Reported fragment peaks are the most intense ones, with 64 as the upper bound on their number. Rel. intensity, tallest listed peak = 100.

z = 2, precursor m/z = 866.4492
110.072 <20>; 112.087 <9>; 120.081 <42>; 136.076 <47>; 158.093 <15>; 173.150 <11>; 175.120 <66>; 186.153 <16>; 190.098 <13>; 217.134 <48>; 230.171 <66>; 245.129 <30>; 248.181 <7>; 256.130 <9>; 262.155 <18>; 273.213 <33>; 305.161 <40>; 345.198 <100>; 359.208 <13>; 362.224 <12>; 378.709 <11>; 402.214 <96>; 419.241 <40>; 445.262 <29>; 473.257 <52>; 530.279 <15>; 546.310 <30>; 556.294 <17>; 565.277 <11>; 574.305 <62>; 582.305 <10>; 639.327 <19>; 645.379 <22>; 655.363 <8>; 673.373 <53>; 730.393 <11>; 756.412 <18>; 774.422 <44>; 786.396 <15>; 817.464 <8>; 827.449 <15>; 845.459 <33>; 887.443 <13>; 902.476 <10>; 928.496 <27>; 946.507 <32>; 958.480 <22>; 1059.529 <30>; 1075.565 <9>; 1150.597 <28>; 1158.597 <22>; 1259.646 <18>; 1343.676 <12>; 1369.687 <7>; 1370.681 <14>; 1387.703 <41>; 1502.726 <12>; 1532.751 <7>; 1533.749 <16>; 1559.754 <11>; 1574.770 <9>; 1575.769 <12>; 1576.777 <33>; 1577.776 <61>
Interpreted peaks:
y1+ 175.120
y3+ 419.241
y4+ 582.305
y5+ 639.327
y6+ 786.396
y7+ 887.443
y8+ 958.480
y9+ 1059.529
y10+ 1158.597
y11+ 1259.646
y12+ 1387.703
b1+ 345.198
b2+ 473.257
b3+ 574.305
b4+ 673.373
b5+ 774.422
b6+ 845.459
b7+ 946.507
b9+ 1150.597
y1-NH3+ 158.093
y2-NH3+ 305.161
y3-NH3+ 402.214
y4-NH3+ 565.277
y12-H2O+ 1369.687
y12-NH3+ 1370.681
b3-H2O+ 556.294
b4-H2O+ 655.363
b5-H2O+ 756.412
b6-H2O+ 827.449
b7-H2O+ 928.496
b8-H2O+ 1075.565
a2+ 445.262
a3+ 546.310
a4+ 645.379
a6+ 817.464
internal PF-CO 217.134
internal PF 245.129
R-NH3 immonium 112.087
F immonium 120.081
Y immonium 136.076
cleaved tag 230.171
ID: [TMT6plex]-N[Deamidated]QTVTATFGYPFR [99%]
Intensity explained: 78% | Cleavages seen: 11 of 12 | Taxon: Mus musculus | Order not shown by the fragments: P11-F12

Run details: Derived from Mus musculus. Sample details: strain: C57BL/6J; material: pancreatic islets.